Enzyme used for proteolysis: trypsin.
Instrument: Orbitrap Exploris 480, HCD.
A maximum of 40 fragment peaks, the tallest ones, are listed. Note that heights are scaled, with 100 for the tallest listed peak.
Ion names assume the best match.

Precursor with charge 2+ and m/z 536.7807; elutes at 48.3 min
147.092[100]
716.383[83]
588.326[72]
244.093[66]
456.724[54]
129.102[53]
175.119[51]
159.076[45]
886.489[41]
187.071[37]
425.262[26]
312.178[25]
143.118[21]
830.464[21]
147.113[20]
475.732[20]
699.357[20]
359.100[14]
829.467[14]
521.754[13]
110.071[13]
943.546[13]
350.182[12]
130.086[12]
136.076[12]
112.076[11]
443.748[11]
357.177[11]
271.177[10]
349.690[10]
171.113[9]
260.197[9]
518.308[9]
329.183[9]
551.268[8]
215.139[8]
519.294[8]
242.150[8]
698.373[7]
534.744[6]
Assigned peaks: {"y1": 175.12, "y2": 312.18, "y3": 425.26, "y4": 588.33, "y5": 716.38, "y6": 829.47, "y7": 886.49, "y7(2+)": 443.75, "b2": 187.07, "b3": 244.09, "b4": 357.18, "y5-17": 699.36, "y5-17(2+)": 350.18, "a2": 159.08, "a4": 329.18, "int. GL-28": 143.12, "int. GL": 171.11, "int. LQ": 242.15, "imm(H)": 110.07, "imm(Y)": 136.08}
Possible sequences: {"DAGLQYLHR": "99%"}
Modifications: none; Theoretical neutral mass: 1071.5461 Da; Matched intensity: 59%; Backbone bonds with an ion: 7 of 8; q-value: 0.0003; Observed mass: 1071.547 Da